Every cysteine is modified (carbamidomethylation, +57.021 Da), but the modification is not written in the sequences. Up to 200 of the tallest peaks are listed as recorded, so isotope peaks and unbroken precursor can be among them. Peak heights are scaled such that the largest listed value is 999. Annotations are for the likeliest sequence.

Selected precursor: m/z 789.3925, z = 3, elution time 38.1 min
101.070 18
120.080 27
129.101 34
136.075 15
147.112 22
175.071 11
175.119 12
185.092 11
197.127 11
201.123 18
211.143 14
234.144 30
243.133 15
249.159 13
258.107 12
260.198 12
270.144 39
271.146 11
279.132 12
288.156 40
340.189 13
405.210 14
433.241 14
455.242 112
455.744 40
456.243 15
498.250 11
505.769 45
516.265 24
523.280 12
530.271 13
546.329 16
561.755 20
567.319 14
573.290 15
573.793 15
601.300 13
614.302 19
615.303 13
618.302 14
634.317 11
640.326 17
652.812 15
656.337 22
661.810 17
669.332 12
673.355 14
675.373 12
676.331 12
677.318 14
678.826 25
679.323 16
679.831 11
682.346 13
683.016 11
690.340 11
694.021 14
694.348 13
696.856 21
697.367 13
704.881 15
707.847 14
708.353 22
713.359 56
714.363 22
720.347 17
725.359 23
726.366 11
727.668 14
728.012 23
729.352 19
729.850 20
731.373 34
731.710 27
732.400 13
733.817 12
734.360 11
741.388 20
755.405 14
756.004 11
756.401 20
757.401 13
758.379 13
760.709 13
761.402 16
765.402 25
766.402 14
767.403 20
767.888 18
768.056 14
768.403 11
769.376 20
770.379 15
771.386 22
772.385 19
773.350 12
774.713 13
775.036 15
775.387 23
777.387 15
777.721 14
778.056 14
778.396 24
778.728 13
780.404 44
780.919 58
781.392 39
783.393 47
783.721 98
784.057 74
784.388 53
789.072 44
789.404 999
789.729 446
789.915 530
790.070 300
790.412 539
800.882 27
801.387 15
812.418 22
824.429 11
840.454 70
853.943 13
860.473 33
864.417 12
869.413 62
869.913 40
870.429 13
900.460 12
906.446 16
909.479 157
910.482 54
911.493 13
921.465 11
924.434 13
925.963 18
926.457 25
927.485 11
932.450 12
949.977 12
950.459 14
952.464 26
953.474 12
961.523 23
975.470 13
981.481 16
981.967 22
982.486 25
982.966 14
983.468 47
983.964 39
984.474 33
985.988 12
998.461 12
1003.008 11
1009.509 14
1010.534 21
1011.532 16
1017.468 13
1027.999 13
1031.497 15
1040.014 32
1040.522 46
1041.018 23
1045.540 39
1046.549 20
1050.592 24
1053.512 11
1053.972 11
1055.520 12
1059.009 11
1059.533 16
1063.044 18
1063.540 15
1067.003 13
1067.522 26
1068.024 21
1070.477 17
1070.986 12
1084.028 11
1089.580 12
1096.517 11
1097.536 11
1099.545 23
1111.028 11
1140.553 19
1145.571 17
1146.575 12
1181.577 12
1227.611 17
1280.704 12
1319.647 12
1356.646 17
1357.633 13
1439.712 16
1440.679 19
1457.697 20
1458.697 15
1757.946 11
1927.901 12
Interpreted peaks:
ion	m/z
y1	147.112
y2	234.144
y6	656.337
y7	713.359
y8	812.418
y9	909.479
y9^2+	455.242
y10	1010.534
y10^2+	505.769
y12^2+	634.317
y13^2+	707.847
y15^2+	800.882
y16^2+	869.413
y17^2+	925.963
y18^2+	983.468
y19^2+	1040.014
y20^3+	731.373
b2	175.071
b3	288.156
b5	516.265
b9	952.464
b10	1099.545
b11	1227.611
b11^2+	614.302
b12	1356.646
b12^2+	678.826
b13	1457.697
b13^2+	729.352
b17^2+	924.434
b18^2+	981.967
b19^2+	1017.468
b20^2+	1067.003
y1-H2O	129.101
y19-NH3^2+	1031.497
b3-H2O	270.144
b5-H2O	498.250
b13-NH3	1440.679
b13-H2O^2+	720.347
b14-NH3^2+	769.376
precursor-H2O^3+	783.393
precursor-NH3^3+	783.721
internal PV	197.127
internal SL	201.123
internal QE	258.107
immonium Q	101.070
immonium F	120.080
b3-H2O isotope	271.146
y9^2+ isotope	455.744
y9^2+ 2nd isotope	456.243
b12^2+ isotope	679.323
b12^2+ 2nd isotope	679.831
y13^2+ isotope	708.353
y7 isotope	714.363
b13^2+ isotope	729.850
y20^3+ isotope	731.710
precursor-NH3^3+ isotope	784.057
precursor-NH3^3+ 2nd isotope	784.388
y15^2+ isotope	801.387
y16^2+ isotope	869.913
y9 isotope	910.482
y9 2nd isotope	911.493
y17^2+ isotope	926.457
b9 isotope	953.474
y18^2+ isotope	983.964
y18^2+ 2nd isotope	984.474
y10 isotope	1011.532
y19^2+ isotope	1040.522
y19^2+ 2nd isotope	1041.018
b13 isotope	1458.697
Candidate: SSLLDIHGEFQETPVGHDAVSK (99%)
PTMs: none; Elemental formula: C103H160N28O36; Calculated monoisotopic mass: 2365.1550 Da; Precursor error: +0.3 ppm; Neutral mass: 2365.156 Da

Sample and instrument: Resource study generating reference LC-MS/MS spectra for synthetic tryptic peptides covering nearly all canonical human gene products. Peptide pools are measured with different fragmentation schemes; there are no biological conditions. Spectra were acquired by HCD fragmentation. Sample: chemically synthesised peptides.